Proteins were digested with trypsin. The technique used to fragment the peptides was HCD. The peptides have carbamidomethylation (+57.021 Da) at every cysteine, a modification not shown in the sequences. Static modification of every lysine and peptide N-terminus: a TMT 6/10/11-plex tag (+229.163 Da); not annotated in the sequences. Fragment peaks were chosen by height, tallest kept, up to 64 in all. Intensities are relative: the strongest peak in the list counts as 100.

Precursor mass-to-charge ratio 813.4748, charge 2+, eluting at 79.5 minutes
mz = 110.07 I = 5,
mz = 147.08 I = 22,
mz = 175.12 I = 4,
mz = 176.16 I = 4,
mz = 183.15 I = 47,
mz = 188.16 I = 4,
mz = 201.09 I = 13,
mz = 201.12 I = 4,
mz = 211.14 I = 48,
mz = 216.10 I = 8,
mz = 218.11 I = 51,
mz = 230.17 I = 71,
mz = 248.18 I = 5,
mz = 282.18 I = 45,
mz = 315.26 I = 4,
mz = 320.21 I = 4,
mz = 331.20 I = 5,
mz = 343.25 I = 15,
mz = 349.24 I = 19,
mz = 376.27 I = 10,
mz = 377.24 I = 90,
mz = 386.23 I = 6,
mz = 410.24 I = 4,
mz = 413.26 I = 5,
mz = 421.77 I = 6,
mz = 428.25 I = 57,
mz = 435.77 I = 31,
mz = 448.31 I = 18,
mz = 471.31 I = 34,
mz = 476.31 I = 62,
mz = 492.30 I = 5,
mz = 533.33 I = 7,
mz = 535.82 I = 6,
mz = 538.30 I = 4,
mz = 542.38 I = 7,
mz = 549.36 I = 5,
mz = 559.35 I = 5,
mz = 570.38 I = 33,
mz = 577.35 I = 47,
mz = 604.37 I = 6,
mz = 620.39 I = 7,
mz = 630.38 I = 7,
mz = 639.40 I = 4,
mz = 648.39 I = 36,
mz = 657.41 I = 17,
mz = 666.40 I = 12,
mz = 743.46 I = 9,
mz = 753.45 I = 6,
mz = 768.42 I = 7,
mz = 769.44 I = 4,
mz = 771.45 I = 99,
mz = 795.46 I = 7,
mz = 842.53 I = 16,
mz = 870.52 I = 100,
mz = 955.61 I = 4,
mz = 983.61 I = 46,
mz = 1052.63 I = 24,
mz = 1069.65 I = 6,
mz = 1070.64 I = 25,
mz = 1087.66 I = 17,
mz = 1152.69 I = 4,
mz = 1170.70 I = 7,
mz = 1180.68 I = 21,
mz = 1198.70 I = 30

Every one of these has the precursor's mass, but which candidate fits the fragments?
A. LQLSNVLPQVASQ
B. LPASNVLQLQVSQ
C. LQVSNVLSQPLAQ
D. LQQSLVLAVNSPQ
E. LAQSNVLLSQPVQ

C.

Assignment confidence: 0.99
Matched peaks:
147.08  y_1
183.15  internal PL-CO
201.09  y_2-NH3
201.12  internal LS
211.14  internal PL
216.10  internal SQ
218.11  y_2
230.17  tag ion
282.18  internal PLA
315.26  a_1
331.20  y_3
343.25  b_1
410.24  y_4-H2O
428.25  y_4
471.31  b_2
542.38  a_3
570.38  b_3
639.40  b_4-H2O
657.41  b_4
743.46  a_5
753.45  b_5-H2O
771.45  b_5
842.53  a_6
870.52  b_6
983.61  b_7
1052.63  b_8-H2O
1070.64  b_8
1170.70  a_9
1180.68  b_9-H2O
1198.70  b_9